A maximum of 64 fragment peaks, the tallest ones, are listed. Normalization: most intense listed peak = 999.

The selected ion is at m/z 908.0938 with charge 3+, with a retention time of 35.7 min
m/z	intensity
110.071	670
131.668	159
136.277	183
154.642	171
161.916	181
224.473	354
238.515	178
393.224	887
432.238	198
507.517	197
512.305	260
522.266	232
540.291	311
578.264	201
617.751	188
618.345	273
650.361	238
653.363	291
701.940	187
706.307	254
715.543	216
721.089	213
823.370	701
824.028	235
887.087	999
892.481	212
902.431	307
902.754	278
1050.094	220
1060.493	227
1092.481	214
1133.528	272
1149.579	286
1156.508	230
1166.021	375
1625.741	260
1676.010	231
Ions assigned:
522.266 → y4+
650.361 → y5+
892.481 → y7+
1149.579 → y9+
393.224 → b4+
540.291 → b5+
578.264 → b10++
1092.481 → b19-NH3++
1156.508 → b20-H2O++
110.071 → imm(H)
Match: IAAHFLEEEDAEAM[+15.9949]QEELKEAFR
Confidence: probable, 90%
Other possibilities: none
Monoisotopic mass: 2721.2592 Da
Backbone bonds with an ion: 7 of 22
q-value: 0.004
Measured neutral mass: 2721.260 Da

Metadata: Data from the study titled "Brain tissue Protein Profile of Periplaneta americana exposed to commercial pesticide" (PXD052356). The sample was obtained from Periplaneta americana. Experimental condition: material: brain tissue; treatment: commercial pesticide (Laxman Rekha). The enzyme used for digestion was trypsin. Spectra were acquired by HCD fragmentation; the instrument was Q Exactive.